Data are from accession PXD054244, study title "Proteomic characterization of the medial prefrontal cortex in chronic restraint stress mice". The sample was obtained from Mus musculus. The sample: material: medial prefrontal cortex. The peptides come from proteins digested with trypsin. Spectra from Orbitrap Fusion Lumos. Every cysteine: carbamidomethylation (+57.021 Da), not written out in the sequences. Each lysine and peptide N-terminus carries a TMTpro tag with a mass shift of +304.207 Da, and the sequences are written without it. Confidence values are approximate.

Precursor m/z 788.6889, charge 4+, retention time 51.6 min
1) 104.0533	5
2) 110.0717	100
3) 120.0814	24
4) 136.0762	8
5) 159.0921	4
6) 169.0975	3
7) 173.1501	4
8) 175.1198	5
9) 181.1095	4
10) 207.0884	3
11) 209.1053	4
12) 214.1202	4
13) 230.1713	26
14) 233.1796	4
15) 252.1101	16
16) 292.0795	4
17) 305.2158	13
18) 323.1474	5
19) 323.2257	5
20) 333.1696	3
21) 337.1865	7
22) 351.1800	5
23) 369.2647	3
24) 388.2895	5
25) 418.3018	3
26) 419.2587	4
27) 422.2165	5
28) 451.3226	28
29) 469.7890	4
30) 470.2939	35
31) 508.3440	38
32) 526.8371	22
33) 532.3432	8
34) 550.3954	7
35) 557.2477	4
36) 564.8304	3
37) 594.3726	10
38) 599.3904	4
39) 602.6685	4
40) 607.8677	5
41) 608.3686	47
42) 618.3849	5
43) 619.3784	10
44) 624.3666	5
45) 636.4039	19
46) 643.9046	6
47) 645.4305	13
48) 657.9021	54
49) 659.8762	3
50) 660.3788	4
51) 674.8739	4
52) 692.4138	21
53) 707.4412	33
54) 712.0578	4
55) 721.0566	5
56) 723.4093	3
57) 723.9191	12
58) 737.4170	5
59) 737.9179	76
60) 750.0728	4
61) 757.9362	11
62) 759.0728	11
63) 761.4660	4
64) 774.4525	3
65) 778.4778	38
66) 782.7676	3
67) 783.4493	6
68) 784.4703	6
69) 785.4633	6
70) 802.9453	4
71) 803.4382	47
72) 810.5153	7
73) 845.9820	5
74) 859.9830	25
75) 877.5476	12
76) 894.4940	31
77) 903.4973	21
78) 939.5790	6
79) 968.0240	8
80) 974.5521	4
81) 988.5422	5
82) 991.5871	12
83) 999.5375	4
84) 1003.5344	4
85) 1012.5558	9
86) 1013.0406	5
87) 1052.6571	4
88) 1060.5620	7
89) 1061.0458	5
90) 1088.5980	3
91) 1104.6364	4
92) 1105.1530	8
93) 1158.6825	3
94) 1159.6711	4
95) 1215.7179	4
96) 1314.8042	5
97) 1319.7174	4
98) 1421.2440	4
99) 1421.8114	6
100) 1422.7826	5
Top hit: KSDIYVCMISFAHNVAAQGK [confident]
Modified residues: only the fixed ones | Elemental formula: C122[13C]21H230N30[15N]6O38S2 | Calculated monoisotopic mass: 3150.7140 Da | Matched intensity: 70% | Bonds covered: 17 of 19 | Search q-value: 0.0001 | From protein: Rab GDP dissociation inhibitor beta (Gdi2, Q61598) | Order not shown by the fragments: S2-D3, F11-A12
Peak assignments:
ion	m/z
y1 +K	451.3226
y2 +G	508.3440
y3 +Q	636.4039
y4 +A	707.4412
y5 +A	778.4778
y6 +V	877.5476
y7 +N	991.5871
y8(2+) +H	564.8304
b1(2+) +K	369.2647
b3 +SD	939.5790
b3(2+)	470.2939
b4 +I	1052.6571
b4(2+)	526.8371
b5(2+) +Y	608.3686
b6 +V	1314.8042
b6(2+)	657.9021
b7(2+) +C	737.9179
b8(2+) +M	803.4382
b9(2+) +I	859.9830
b10(2+) +S	903.4973
b12(2+) +FA	1012.5558
b13(3+) +H	721.0566
b14(3+) +N	759.0728
y3-17	619.3784
b10-18(2+)	894.4940
b11-18(2+)	968.0240
internal-AH-28	181.1095
internal-AH	209.1053
internal-NV	214.1202
internal-HN	252.1101
internal-CM	292.0795
internal-AHN	323.1474
internal-HNV	351.1800
internal-AHNV	422.2165
immonium M	104.0533
immonium H	110.0717
immonium F	120.0814
immonium Y	136.0762
cleaved tag	305.2158